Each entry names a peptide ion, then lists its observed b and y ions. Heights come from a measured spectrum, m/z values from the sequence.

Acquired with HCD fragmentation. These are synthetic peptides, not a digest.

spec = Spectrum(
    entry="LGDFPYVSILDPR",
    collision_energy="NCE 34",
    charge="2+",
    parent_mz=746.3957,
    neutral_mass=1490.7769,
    MZ=np.array([171.1128, 175.1190, 272.1717, 286.1397, 387.1987, 433.2082, 500.2827, 530.2609, 613.3668, 693.3243, 700.3988, 799.4672, 962.5306, 1059.5834, 1206.6517, 1378.7002]),
    relInt=np.array([4, 10, 100, 31, 1, 1, 1, 1, 2, 1, 10, 6, 6, 25, 2, 1]),
    assignment=["b2", "y1", "y2", "b3", "y3", "b4", "y4", "b5", "y5", "b6", "y6", "y7", "y8", "y9", "y10", "y12"]
)

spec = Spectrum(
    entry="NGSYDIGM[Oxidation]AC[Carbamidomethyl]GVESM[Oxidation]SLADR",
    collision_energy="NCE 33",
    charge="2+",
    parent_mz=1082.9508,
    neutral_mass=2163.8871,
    MZ=np.array([172.0717, 175.1190, 259.1037, 361.1830, 537.1940, 561.2991, 795.3665, 924.4091, 1080.4990]),
    relInt=np.array([49, 100, 43, 54, 52, 32, 56, 58, 71]),
    assignment=["b2", "y1", "b3", "y3", "b5", "y5", "y7", "y8", "y10"]
)

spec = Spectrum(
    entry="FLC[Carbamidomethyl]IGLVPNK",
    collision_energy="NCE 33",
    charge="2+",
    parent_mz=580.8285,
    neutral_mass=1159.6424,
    MZ=np.array([147.1128, 261.1557, 261.1598, 358.2085, 421.1904, 450.7522, 457.2769, 570.3610, 591.2960, 627.3824, 740.4665, 900.4971, 900.5012, 1013.5812]),
    relInt=np.array([6, 21, 21, 100, 20, 2, 11, 2, 2, 28, 15, 24, 24, 2]),
    assignment=["y1", "y2", "b2", "y3", "b3", "y8^2", "y4", "y5", "b5", "y6", "y7", "y8", "b8", "y9"]
)

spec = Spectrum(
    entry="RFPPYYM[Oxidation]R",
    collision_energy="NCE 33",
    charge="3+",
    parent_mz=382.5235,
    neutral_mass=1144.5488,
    MZ=np.array([175.1190, 201.1184, 304.1768, 322.1544, 401.2296, 485.2177, 486.2258, 648.2810, 661.3456, 745.3338]),
    relInt=np.array([23, 6, 100, 4, 6, 11, 3, 4, 2, 1]),
    assignment=["y1", "b3^2", "b2", "y2", "b3", "y3", "b7^2", "y4", "b5", "y5"]
)

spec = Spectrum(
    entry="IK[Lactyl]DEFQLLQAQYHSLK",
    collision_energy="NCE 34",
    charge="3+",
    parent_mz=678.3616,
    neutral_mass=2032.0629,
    MZ=np.array([147.1128, 260.1969, 314.2074, 347.2289, 423.7271, 484.2878, 558.2770, 594.3190, 647.3511, 705.3454, 775.3985, 775.4097, 833.4039, 846.4468, 946.4880, 974.5054, 1087.5895, 1200.6736]),
    relInt=np.array([100, 22, 92, 36, 22, 45, 51, 20, 35, 62, 26, 26, 56, 90, 24, 73, 66, 31]),
    assignment=["y1", "y2", "b2", "y3", "y7^2", "y4", "b4", "b9^2", "y5", "b5", "b12^2", "y6", "b6", "y7", "b7", "y8", "y9", "y10"]
)

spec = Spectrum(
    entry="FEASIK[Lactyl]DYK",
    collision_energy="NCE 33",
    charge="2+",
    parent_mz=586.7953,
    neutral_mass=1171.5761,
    MZ=np.array([147.1128, 277.1183, 310.1761, 348.1554, 413.2213, 425.2031, 548.2715, 625.3192, 738.4033, 825.4352, 896.4724, 1025.5150]),
    relInt=np.array([31, 53, 27, 6, 1, 21, 1, 33, 16, 37, 100, 20]),
    assignment=["y1", "b2", "y2", "b3", "y6^2", "y3", "b5", "y4", "y5", "y6", "y7", "y8"]
)

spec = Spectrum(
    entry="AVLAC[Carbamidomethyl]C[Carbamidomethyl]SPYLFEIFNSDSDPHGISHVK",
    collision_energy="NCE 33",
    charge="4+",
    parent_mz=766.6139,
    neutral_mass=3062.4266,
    MZ=np.array([147.1128, 171.1128, 246.1812, 284.1969, 355.2340, 383.2401, 389.2219, 437.7483, 470.2722, 515.2646, 538.7778, 583.3562, 596.2913, 639.8073, 640.3777, 675.2953, 696.8287, 762.3273, 770.3630, 777.4366, 826.9050, 859.3801, 874.4894, 891.4263, 964.9605, 1021.5025, 1022.4434, 1135.5275, 1191.5753, 1278.6073, 1392.6503, 1411.6384, 1539.7186]),
    relInt=np.array([15, 25, 15, 17, 9, 6, 4, 28, 25, 7, 9, 5, 8, 20, 29, 4, 28, 16, 51, 8, 14, 5, 100, 6, 6, 3, 36, 23, 8, 18, 7, 8, 6]),
    assignment=["y1", "b2", "y2", "b3", "b4", "y3", "y7^2", "y8^2", "y4", "b5", "y10^2", "y5", "y11^2", "y12^2", "y6", "b6", "y13^2", "b7", "y14^2", "y7", "y15^2", "b8", "y8", "y16^2", "y17^2", "y18^2", "b9", "b10", "y11", "y12", "y13", "b12", "y14"]
)

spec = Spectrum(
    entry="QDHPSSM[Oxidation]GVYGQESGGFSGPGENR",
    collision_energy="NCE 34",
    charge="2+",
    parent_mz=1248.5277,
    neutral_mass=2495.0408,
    MZ=np.array([175.1190, 289.1619, 381.1517, 572.2787, 629.3002, 977.4435, 1064.4756, 1118.4572, 1126.9849, 1193.5182, 1378.5981, 1541.6615, 1697.7513]),
    relInt=np.array([41, 44, 70, 27, 57, 32, 35, 31, 28, 47, 100, 87, 61]),
    assignment=["y1", "y2", "b3", "y5", "y6", "y10", "y11", "b10", "y22^2", "y12", "y14", "y15", "y17"]
)

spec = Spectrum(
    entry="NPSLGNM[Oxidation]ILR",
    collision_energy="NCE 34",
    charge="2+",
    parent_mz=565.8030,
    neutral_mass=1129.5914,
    MZ=np.array([175.1190, 212.1030, 288.2030, 299.1350, 401.2871, 412.2191, 460.2551, 469.2405, 548.3225, 719.3868, 832.4709]),
    relInt=np.array([32, 6, 5, 24, 2, 4, 3, 3, 3, 100, 67]),
    assignment=["y1", "b2", "y2", "b3", "y3", "b4", "y8^2", "b5", "y4", "y6", "y7"]
)

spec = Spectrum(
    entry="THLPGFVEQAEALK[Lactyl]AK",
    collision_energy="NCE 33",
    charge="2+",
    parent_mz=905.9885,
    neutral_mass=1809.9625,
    MZ=np.array([147.1128, 218.1499, 239.1139, 352.1979, 418.2660, 531.3501, 602.3872, 730.3932, 731.4298, 786.9352, 802.4669, 1009.5101, 1059.5681, 1158.6365, 1280.6270, 1459.7792, 1572.8632]),
    relInt=np.array([16, 5, 100, 74, 7, 4, 5, 7, 6, 5, 7, 13, 6, 4, 3, 49, 4]),
    assignment=["y1", "y2", "b2", "b3", "y3", "y4", "y5", "y13^2", "y6", "y14^2", "y7", "b9", "y9", "y10", "b12", "y13", "y14"]
)

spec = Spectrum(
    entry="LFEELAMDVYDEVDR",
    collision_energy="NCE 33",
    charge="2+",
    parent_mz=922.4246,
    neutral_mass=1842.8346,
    MZ=np.array([175.1190, 261.1598, 290.1459, 389.2143, 390.2024, 518.2569, 519.2449, 633.2839, 796.3472, 895.4156, 1010.4425, 1048.5020, 1141.4830, 1212.5201, 1325.6042, 1326.5923, 1454.6467, 1455.6348, 1583.6893]),
    relInt=np.array([59, 41, 5, 13, 18, 31, 17, 13, 33, 51, 53, 4, 75, 100, 40, 21, 22, 11, 17]),
    assignment=["y1", "b2", "y2", "y3", "b3", "y4", "b4", "y5", "y6", "y7", "y8", "b9", "y9", "y10", "y11", "b11", "y12", "b12", "y13"]
)

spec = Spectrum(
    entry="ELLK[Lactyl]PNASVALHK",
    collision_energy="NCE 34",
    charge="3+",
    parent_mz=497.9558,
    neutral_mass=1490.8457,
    MZ=np.array([147.1128, 234.6501, 243.1339, 284.1717, 327.7003, 356.2180, 363.2189, 397.2558, 420.2403, 468.2929, 468.7667, 556.3341, 567.3613, 568.8248, 625.3668, 654.3933, 725.4304, 767.4298, 839.4734, 936.5261]),
    relInt=np.array([32, 4, 30, 87, 7, 5, 2, 30, 4, 81, 98, 10, 54, 33, 6, 67, 57, 4, 62, 100]),
    assignment=["y1", "y4^2", "b2", "y2", "y6^2", "b3", "y7^2", "y3", "y8^2", "y4", "y9^2", "b4", "y5", "y10^2", "y11^2", "y6", "y7", "b6", "y8", "y9"]
)